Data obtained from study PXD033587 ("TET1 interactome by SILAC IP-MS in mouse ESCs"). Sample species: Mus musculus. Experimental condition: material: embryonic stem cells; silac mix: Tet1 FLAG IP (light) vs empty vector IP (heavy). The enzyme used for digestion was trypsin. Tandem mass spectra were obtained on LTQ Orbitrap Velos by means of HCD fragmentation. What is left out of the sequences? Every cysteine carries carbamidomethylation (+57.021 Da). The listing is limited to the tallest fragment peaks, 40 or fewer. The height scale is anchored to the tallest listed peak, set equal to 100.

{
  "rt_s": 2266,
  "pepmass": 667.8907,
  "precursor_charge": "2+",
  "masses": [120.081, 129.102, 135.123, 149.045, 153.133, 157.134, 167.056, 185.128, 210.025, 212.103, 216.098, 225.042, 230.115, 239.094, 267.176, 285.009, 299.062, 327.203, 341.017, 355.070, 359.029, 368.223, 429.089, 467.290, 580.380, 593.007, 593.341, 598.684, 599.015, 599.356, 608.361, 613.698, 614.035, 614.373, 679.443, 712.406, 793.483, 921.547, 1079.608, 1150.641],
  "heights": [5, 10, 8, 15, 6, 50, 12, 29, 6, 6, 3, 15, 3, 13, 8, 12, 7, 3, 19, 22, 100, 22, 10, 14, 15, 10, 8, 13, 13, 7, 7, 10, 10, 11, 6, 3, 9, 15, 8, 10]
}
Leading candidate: AIAGTGANVIVTGGK[Label:13C(6)] (99%)
Chemical formula: C51[13C]6H101N17O19
Intensity explained: 39%
Bond coverage: 10 of 14
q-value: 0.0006
Neutral mass: 1333.767 Da
Stretches of unproven order: A1-I2, G4-T5, G6-A7
Fragment ions: y1 (153.133) | y3 (267.176) | y4 (368.223) | y5 (467.290) | y6 (580.380) | y7 (679.443) | y8 (793.483) | y10 (921.547) | y12 (1079.608) | y13 (1150.641) | b2 (185.128) | y1-18 (135.123) | a2 (157.134) | int(AGT-18) (212.103) | int(GTG) (216.098) | int(AGT) (230.115) | int(NVI) (327.203)